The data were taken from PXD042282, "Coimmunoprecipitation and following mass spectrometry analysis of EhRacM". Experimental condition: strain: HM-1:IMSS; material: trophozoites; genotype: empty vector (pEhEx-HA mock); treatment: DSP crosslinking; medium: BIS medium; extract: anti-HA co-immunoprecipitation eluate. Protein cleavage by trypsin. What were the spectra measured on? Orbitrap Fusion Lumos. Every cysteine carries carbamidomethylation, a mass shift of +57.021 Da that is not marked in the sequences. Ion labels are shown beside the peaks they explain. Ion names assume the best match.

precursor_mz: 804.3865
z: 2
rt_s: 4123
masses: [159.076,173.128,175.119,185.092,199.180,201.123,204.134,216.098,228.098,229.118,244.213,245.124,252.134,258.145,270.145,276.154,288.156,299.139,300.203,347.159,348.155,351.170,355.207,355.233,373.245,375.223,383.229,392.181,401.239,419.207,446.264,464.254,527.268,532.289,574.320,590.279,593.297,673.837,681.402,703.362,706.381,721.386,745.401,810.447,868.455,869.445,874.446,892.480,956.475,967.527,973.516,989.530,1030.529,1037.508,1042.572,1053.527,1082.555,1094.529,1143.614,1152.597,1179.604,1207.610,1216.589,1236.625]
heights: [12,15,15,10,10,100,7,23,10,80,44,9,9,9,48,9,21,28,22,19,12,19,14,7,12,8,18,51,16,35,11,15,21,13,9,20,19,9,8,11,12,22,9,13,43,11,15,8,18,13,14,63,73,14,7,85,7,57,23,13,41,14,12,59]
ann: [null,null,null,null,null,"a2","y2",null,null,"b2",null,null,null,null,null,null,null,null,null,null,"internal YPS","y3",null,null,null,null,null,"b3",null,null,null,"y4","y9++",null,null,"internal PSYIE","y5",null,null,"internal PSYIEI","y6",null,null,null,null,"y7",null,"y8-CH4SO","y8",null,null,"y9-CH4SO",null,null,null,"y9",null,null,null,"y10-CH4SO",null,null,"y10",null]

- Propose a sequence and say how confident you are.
  DIYYPSYIEIM[Oxidation]GK
Reliability: 99%
Lower-ranked matches: -
Likely co-fragmented peptide: ISSLIGYENVLPM[Oxidation]R (2+, m/z 804.43): y1 175.119, b3 288.156, b4 401.239, y3 419.207, y4 532.289, y6 745.401, y7 874.446, y8 1037.508, y9 1094.529, y10 1207.610